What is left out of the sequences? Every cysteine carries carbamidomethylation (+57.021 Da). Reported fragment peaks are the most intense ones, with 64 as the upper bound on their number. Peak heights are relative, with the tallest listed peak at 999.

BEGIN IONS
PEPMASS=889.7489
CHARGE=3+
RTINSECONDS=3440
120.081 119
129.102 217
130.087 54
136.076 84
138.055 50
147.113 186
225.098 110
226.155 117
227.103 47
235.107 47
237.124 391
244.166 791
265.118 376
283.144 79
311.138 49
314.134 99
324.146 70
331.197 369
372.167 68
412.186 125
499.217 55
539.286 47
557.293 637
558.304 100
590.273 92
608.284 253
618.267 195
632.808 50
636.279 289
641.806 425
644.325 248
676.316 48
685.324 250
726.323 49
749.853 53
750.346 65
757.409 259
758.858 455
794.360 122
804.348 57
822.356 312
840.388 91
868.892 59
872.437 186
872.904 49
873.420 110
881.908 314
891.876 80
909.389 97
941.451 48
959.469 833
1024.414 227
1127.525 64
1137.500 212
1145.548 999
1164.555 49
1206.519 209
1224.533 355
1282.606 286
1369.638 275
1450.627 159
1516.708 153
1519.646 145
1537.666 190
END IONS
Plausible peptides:
* FYTKAECEEYCGVVKDDAELLK, probability 60%
* another sequence or form, probability 40%
Precursor neutral mass: 2666.225 Da
Assigned peaks:
120.081,imm(F)
129.102,y1-H2O
130.087,y1-NH3
136.076,imm(Y)
147.113,y1
283.144,a2
311.138,b2
412.186,b3

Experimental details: The origin of the sample is Dicentrarchus labrax. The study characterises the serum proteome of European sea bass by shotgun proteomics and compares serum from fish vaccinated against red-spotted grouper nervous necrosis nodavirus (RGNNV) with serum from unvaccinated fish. Sample conditions: material: blood serum. The peptides come from proteins digested with trypsin. Run on Orbitrap Exploris 480.